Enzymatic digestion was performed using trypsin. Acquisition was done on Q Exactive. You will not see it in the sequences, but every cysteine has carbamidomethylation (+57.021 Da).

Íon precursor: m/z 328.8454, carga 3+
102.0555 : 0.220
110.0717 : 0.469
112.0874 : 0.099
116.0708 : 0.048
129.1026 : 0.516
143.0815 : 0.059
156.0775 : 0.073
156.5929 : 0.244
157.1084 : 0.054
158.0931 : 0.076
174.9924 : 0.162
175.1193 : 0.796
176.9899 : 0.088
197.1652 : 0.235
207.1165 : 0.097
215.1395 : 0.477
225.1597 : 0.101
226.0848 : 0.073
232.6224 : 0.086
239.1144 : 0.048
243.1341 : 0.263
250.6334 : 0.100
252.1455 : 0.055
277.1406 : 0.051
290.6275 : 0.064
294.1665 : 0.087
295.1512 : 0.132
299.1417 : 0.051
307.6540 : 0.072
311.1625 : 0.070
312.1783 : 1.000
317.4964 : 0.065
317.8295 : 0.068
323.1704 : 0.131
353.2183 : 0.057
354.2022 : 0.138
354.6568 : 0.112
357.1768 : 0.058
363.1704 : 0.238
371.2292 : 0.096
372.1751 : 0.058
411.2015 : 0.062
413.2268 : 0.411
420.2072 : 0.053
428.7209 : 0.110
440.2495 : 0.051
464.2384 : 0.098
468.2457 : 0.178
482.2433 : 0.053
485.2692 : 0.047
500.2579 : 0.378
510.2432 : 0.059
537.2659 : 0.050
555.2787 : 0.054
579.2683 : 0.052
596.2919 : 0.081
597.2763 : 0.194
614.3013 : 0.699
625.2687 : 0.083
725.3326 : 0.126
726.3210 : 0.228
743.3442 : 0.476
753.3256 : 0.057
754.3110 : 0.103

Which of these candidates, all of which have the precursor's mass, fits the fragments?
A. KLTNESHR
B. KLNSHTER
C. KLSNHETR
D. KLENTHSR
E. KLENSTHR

Candidate E. Compare the matched b and y ions: 6 for A, 4 for B, 4 for C, 10 for D and 14 for E.

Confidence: near certain
Ion assignments: 102.0555 Imm-E, 110.0717 Imm-H, 112.0874 Imm-R-NH3, 156.5929 y2^2, 157.1084 y1-H2O, 158.0931 y1-NH3, 175.1193 y1, 207.1165 y3^2, 215.1395 internal-LE-CO, 225.1597 b2-NH3, 239.1144 internal-TH, 243.1341 internal-LE, 250.6334 y4^2, 294.1665 y2-H2O, 295.1512 y2-NH3, 299.1417 y5-NH3^2, 307.6540 y5^2, 312.1783 y2, 323.1704 p-NH3^3, 353.2183 b3-H2O, 354.2022 b3-NH3, 357.1768 internal-LEN, 363.1704 y6-H2O^2, 371.2292 b3, 372.1751 y6^2, 413.2268 y3, 420.2072 y7-NH3^2, 428.7209 y7^2, 468.2457 b4-NH3, 482.2433 y4-H2O, 485.2692 b4, 500.2579 y4, 555.2787 b5-NH3, 596.2919 y5-H2O, 597.2763 y5-NH3, 614.3013 y5, 725.3326 y6-H2O, 726.3210 y6-NH3, 743.3442 y6